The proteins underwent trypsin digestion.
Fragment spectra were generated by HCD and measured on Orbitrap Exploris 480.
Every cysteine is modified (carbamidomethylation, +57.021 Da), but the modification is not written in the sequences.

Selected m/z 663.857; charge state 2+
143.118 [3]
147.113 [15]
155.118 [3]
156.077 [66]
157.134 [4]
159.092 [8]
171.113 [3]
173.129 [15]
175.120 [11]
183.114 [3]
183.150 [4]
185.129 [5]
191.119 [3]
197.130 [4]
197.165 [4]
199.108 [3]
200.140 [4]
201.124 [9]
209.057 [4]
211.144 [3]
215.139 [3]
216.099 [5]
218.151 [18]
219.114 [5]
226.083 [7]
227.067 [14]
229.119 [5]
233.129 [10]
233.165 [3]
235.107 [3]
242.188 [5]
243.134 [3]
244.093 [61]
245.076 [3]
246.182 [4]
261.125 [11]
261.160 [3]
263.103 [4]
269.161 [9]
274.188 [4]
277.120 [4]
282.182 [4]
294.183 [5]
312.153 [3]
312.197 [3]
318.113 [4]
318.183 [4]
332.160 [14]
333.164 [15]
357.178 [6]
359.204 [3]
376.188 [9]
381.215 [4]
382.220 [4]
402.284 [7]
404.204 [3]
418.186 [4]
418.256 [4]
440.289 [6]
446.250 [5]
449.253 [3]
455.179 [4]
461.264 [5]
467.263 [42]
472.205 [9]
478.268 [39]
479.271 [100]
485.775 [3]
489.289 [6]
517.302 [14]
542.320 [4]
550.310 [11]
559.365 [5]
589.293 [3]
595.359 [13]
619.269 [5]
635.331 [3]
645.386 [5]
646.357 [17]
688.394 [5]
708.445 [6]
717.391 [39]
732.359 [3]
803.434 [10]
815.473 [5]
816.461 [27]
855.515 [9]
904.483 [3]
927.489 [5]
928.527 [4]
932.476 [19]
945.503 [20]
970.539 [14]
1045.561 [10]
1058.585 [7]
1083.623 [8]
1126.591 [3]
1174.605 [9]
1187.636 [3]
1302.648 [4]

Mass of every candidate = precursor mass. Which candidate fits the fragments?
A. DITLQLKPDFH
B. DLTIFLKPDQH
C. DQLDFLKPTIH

C

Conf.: 99%
Assigned peaks:
y1+ 156.077
a2+ 216.099
b2-H2O+ 226.083
b2-NH3+ 227.067
b2+ 244.093
y2+ 269.161
b3+ 357.178
int LDF 376.188
int LKPT 440.289
y4-H2O+ 449.253
b4-NH3+ 455.179
y4+ 467.263
b4+ 472.205
y8++ 485.775
y9++ 542.320
y5+ 595.359
b5+ 619.269
y6+ 708.445
b6+ 732.359
y7+ 855.515
y8+ 970.539
y9+ 1083.623